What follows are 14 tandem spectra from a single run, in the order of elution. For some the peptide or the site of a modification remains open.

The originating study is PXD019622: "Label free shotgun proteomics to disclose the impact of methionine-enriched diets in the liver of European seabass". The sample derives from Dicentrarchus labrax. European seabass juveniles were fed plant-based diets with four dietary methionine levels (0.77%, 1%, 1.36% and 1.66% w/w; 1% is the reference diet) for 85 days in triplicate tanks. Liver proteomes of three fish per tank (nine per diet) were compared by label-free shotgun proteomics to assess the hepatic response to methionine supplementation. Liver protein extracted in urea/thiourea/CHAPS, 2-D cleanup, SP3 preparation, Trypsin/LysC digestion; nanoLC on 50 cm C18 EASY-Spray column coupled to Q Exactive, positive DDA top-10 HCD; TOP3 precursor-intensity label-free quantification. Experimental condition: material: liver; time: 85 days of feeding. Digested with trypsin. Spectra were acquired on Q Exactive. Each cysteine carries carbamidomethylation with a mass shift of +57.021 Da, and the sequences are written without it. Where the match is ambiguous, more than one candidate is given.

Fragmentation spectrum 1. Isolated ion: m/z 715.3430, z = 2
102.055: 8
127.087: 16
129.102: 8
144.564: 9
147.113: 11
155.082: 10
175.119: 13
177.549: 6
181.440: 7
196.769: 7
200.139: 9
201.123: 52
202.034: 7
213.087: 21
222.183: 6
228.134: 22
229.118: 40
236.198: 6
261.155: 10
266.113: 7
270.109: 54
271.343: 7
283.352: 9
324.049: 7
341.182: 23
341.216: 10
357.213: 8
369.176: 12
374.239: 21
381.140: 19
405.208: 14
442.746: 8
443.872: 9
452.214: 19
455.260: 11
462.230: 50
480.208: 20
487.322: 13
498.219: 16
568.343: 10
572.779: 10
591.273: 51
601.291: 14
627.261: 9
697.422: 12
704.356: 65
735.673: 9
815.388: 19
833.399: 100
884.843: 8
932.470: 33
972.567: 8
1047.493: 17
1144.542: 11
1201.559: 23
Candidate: VEGPDVEIEGGSGGK, 99%
Neutral mass: 1428.671 Da
Marked peaks: y1 147.113, y3 261.155, y5 405.208, y6 462.230, y7 591.273, y8 704.356, y9 833.399, y10 932.470, y11 1047.493, y12 1144.542, y12 2+ 572.779, y13 1201.559, y13 2+ 601.291, b2 229.118, b5 498.219, y1-H2O 129.102, y9-H2O 815.388, b5-H2O 480.208, a2 201.123, internal-GP-CO 127.087, internal-GP 155.082, internal-PD 213.087, internal-GPD 270.109, internal-GPDV 369.176, E immonium 102.055

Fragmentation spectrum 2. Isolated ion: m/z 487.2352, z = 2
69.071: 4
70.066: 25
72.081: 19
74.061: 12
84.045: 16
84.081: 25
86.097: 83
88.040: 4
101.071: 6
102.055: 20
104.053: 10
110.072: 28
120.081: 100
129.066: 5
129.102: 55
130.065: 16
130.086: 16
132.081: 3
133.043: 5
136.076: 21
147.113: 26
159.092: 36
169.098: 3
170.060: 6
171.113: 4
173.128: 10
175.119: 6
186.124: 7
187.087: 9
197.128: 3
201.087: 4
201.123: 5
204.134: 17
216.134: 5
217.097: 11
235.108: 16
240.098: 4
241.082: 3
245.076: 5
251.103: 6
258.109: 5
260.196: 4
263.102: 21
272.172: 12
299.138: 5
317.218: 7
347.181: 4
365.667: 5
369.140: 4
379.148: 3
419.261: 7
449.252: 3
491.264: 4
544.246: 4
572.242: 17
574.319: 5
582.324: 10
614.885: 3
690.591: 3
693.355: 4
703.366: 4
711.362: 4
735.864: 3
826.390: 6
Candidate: no reliable match
Neutral mass: 972.456 Da

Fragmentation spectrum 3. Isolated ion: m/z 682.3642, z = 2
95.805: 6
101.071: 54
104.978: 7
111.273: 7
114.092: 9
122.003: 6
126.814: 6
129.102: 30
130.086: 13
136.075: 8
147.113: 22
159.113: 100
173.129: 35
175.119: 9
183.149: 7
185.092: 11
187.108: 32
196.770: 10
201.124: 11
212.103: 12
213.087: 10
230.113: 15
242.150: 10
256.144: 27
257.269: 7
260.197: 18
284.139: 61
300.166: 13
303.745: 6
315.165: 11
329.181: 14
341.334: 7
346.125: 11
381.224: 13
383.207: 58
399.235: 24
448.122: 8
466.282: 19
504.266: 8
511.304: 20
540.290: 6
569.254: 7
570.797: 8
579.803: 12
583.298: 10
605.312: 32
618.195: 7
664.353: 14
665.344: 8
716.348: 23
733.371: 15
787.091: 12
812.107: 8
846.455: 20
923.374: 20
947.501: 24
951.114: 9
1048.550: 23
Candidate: no peptide assigned
Neutral mass: 1362.714 Da

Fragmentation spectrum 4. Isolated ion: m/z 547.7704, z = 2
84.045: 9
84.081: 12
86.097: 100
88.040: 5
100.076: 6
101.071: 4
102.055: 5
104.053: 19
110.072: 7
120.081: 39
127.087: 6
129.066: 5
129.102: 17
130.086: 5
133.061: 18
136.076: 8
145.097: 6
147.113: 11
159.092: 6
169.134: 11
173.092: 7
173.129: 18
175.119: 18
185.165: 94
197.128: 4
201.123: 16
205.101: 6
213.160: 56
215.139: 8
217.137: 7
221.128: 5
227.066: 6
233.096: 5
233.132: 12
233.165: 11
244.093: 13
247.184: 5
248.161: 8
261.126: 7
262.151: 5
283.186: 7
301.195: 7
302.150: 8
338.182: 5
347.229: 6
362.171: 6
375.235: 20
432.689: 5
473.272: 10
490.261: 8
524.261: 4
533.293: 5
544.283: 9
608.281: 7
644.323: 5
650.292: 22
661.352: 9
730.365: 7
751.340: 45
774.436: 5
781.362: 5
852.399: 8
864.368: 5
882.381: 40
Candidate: none found
Neutral mass: 1093.526 Da

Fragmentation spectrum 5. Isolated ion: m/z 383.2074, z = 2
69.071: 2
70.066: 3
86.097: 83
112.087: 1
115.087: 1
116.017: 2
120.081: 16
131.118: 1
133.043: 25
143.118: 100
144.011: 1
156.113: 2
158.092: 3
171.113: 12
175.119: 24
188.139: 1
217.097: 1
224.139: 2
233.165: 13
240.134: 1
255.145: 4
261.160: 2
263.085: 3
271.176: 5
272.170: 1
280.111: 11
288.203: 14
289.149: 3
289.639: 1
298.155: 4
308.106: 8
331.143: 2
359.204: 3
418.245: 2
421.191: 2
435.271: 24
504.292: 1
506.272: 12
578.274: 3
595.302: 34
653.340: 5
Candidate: unidentified
Neutral mass: 764.400 Da

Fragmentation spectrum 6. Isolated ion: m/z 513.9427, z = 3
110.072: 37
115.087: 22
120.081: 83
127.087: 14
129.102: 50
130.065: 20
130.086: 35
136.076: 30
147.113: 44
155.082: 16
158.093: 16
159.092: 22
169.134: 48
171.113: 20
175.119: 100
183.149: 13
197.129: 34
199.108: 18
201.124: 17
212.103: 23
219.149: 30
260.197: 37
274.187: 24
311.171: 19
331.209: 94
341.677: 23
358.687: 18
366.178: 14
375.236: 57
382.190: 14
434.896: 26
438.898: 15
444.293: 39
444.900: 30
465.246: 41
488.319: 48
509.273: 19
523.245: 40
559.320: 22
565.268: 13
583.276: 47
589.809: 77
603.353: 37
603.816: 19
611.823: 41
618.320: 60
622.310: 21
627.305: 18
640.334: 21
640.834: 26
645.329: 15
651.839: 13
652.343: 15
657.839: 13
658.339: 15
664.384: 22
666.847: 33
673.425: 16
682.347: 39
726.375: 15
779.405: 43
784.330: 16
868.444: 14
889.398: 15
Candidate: unassigned
Neutral mass: 1538.806 Da

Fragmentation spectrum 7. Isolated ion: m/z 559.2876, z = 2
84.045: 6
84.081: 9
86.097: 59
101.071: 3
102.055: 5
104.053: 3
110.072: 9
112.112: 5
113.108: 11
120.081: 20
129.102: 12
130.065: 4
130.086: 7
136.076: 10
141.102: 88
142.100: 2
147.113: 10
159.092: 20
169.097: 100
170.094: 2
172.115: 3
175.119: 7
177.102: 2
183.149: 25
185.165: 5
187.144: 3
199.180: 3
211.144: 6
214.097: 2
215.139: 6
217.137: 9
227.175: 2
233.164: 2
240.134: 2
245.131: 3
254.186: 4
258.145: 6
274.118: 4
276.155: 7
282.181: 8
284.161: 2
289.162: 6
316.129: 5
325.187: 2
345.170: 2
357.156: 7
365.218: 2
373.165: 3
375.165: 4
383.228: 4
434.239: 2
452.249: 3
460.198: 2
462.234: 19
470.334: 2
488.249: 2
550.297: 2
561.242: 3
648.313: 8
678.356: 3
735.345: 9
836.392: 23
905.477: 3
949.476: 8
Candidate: none found
Neutral mass: 1116.561 Da

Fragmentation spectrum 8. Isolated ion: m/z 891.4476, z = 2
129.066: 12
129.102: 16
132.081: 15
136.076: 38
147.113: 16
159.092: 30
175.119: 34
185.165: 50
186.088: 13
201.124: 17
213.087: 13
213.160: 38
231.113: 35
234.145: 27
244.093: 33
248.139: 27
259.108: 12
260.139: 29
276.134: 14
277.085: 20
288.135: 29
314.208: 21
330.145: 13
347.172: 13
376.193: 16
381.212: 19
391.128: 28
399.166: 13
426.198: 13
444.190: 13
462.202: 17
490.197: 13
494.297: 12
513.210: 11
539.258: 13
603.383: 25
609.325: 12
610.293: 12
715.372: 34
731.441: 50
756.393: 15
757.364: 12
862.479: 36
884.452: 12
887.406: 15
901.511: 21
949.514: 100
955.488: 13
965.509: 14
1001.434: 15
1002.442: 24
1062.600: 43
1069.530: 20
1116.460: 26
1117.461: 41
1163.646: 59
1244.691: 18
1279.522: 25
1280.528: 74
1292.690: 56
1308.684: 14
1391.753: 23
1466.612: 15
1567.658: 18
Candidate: unknown
Neutral mass: 1780.881 Da

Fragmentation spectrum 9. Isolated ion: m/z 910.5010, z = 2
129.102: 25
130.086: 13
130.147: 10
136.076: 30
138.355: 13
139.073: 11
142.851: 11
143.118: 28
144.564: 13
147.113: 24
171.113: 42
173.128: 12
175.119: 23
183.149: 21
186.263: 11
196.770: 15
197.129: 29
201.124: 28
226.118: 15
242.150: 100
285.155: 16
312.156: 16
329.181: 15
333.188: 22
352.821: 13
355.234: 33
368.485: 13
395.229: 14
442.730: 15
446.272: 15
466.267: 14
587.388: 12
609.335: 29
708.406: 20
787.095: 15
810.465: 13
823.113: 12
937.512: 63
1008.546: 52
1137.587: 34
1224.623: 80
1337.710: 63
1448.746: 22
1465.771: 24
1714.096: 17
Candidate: unidentified
Neutral mass: 1818.987 Da

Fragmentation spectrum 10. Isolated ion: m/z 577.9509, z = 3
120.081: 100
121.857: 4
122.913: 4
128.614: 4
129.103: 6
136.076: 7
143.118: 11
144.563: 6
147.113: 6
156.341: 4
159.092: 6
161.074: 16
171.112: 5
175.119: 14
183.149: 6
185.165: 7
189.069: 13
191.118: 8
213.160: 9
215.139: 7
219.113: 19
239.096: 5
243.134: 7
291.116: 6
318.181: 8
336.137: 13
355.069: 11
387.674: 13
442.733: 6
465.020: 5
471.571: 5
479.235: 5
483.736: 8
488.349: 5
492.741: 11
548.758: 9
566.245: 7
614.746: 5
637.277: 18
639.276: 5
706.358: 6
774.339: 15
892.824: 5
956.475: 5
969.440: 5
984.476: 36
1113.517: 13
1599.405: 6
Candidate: not identified
Neutral mass: 1730.831 Da

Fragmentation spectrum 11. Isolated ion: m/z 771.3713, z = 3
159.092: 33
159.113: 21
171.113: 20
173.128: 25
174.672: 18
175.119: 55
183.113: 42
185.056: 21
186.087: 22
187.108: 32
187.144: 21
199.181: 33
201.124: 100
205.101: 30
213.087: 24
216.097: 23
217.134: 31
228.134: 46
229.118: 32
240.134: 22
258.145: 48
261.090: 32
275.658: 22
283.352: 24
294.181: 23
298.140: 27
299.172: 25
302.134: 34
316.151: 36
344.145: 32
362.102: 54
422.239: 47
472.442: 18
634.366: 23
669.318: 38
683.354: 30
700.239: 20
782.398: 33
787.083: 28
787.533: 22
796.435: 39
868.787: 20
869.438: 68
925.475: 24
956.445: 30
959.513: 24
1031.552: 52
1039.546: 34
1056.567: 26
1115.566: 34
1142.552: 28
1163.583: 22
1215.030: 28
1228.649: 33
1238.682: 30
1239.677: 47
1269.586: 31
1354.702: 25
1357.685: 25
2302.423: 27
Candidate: unknown
Neutral mass: 2311.092 Da

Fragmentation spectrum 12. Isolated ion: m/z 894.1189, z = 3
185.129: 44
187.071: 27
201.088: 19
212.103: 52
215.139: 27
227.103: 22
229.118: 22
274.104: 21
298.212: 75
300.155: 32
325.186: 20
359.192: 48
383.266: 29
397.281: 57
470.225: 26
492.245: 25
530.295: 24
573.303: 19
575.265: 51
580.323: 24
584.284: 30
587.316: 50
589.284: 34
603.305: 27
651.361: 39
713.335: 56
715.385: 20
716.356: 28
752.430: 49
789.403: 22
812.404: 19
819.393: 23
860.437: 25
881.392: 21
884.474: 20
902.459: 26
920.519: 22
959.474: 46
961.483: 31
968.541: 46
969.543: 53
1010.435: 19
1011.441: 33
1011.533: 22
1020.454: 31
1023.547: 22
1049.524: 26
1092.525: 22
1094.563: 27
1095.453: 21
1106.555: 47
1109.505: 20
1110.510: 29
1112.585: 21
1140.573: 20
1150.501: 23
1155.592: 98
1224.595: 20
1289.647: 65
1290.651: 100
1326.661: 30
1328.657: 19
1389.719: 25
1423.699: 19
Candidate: unassigned
Neutral mass: 2679.335 Da

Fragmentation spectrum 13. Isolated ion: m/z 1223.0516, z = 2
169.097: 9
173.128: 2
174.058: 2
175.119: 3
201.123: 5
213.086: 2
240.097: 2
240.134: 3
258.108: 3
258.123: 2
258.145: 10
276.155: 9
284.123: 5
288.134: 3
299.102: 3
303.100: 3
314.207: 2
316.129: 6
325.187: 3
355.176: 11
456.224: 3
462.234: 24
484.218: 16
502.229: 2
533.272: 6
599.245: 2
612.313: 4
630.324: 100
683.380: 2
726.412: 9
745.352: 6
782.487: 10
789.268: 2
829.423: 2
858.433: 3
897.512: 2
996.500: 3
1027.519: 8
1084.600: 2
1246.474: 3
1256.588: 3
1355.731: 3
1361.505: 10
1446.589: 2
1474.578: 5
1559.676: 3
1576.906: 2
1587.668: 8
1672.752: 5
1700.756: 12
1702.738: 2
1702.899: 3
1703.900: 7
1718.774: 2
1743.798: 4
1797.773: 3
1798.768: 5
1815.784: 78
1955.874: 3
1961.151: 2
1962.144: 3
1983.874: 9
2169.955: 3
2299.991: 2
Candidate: unassigned
Neutral mass: 2444.089 Da

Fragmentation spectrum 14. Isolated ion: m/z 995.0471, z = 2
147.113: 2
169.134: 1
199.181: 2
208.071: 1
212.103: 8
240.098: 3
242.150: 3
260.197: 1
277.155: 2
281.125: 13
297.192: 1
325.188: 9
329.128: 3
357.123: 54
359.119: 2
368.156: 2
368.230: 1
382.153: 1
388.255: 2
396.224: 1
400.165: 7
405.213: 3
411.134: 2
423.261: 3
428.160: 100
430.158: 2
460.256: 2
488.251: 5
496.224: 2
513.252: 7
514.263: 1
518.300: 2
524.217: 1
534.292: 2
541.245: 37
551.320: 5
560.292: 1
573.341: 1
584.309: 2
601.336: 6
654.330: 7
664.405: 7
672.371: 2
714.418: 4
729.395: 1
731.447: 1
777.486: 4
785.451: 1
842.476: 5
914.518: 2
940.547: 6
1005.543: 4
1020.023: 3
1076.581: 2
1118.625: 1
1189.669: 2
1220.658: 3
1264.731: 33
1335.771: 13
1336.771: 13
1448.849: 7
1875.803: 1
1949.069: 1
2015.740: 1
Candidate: unknown
Neutral mass: 1988.080 Da